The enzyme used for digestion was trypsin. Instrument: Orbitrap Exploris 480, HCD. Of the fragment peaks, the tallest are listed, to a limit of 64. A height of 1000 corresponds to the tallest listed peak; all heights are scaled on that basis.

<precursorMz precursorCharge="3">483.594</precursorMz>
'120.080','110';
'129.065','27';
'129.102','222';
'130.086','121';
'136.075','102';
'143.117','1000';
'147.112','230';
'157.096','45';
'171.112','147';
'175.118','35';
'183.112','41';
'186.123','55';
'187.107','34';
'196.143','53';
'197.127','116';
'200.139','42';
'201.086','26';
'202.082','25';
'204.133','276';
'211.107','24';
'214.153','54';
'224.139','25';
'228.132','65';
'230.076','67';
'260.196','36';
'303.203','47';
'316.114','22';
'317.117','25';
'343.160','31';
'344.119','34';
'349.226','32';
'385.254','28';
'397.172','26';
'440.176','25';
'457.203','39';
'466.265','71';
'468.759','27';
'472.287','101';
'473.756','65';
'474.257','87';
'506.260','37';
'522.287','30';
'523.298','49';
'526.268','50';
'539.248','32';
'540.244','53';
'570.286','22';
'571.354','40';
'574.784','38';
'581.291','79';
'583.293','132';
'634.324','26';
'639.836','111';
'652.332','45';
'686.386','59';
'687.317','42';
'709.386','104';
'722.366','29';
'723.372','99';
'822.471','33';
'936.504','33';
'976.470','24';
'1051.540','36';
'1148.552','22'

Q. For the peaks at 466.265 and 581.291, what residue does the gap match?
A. That is a gap of 115.026, so it matches aspartate (D) (residue mass 115.027).

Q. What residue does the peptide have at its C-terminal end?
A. Lysine, K.

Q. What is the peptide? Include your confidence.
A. {"GILNDNIKDYVGK": "99%"}

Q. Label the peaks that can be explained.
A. 147.11 y1, 204.13 y2, 303.20 y3, 466.27 y4, 581.29 y5, 709.39 y6, 822.47 y7, 936.50 y8, 468.76 y8++, 1051.54 y9, 526.27 y9++, 583.29 y10++, 639.84 y11++, 171.11 b2, 129.10 y1-H2O, 130.09 y1-NH3, 186.12 y2-H2O, 187.11 y2-NH3, 1148.55 y10-NH3, 574.78 y10-NH3++, 723.37 b7-NH3, 143.12 a2, 157.10 VG internal, 200.14 LN-CO internal, 202.08 ND-CO internal, 228.13 LN internal, 230.08 ND internal, 343.16 LND internal, 344.12 NDN internal, 457.20 LNDN internal, 506.26 KDYV internal, 136.08 immonium Y